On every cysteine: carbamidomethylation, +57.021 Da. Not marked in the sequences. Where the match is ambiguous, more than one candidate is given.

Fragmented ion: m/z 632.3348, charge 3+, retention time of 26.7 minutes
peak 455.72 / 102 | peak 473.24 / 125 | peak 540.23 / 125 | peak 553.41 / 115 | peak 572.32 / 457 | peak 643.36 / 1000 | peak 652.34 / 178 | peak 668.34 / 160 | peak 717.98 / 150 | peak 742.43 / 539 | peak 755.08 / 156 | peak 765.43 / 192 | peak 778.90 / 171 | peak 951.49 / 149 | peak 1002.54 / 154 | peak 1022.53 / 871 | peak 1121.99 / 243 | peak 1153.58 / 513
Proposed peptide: KPNPNTIEGAMVAGPDKR (fairly high, 90%)
PTMs: none; Elemental formula: C80H135N25O26S; Monoisotopic mass: 1893.9731 Da; Intensity explained: 72%; Protein match: Endoglucanase 25 (KOR, Q38890); Position in protein: 539-556; Stretches of unproven order: K1-T6, E8-G9, G14-R18
Ions assigned:
peak 455.72 / 102 "none" | peak 473.24 / 125 "none" | peak 540.23 / 125 "none" | peak 553.41 / 115 "none" | peak 572.32 / 457 "y5" | peak 643.36 / 1000 "y6" | peak 652.34 / 178 "b6" | peak 668.34 / 160 "none" | peak 717.98 / 150 "none" | peak 742.43 / 539 "y7" | peak 755.08 / 156 "none" | peak 765.43 / 192 "b7" | peak 778.90 / 171 "none" | peak 951.49 / 149 "b9" | peak 1002.54 / 154 "none" | peak 1022.53 / 871 "b10" | peak 1121.99 / 243 "none" | peak 1153.58 / 513 "b11"

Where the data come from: The sample was obtained from Arabidopsis thaliana. The study asks how loss of ABC1 atypical kinases changes the protein composition of chloroplast plastoglobules and thylakoids in Arabidopsis. Wild type and null mutants abc1k1, abc1k3 and abc1k6 were grown on soil, and plastoglobule and thylakoid proteins were separated on two gels (biological replicates). Each lane was cut into gel slices and analysed by label-free LC-MS/MS. Recorded for this sample: strain: Col-0; time: 2.5 weeks growth; medium: soil, 16 hour photoperiod. Digest: trypsin. MS/MS acquired on Q Exactive.